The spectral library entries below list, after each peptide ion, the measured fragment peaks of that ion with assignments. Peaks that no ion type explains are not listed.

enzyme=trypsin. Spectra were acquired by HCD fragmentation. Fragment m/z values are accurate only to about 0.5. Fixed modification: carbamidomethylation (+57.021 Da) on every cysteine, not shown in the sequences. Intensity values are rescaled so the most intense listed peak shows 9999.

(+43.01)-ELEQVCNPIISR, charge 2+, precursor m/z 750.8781
145.00 (int. 1396) (a1)
173.03 (int. 5102) (b1)
175.02 (int. 2461) (y1)
262.13 (int. 3310) (y2)
286.08 (int. 4204) (b2)
375.11 (int. 3916) (y3)
415.18 (int. 1863) (b3)
488.03 (int. 1405) (y4)
585.22 (int. 2829) (y5)
699.17 (int. 3984) (y6)
700.32 (int. 1963) (y6 isotope)
859.38 (int. 9999) (y7)
958.42 (int. 3642) (y8)
1069.45 (int. 2863) (y9-NH3)
1086.64 (int. 2176) (y9)
Assignment confidence: 90%

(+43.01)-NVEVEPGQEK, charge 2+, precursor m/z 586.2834
129.03 (int. 247) (y1-H2O)
147.09 (int. 353) (y1)
157.99 (int. 6991) (b1)
229.13 (int. 1535) (a2)
240.17 (int. 578) (b2-NH3)
257.02 (int. 2178) (b2)
276.15 (int. 471) (y2)
369.01 (int. 685) (b3-NH3)
386.18 (int. 1970) (b3 or y3-H2O)
461.28 (int. 971) (y4)
540.15 (int. 891) (y5-H2O)
558.28 (int. 9999) (y5)
559.15 (int. 2181) (y5 isotope)
669.29 (int. 2505) (y6-H2O)
687.24 (int. 1501) (y6)
688.22 (int. 432) (y6 isotope)
786.35 (int. 1929) (y7)
787.38 (int. 640) (y7 isotope)
897.36 (int. 464) (y8-H2O)
915.39 (int. 1581) (y8)
916.34 (int. 742) (y8 isotope)
1014.45 (int. 430) (y9)
Assignment confidence: 85%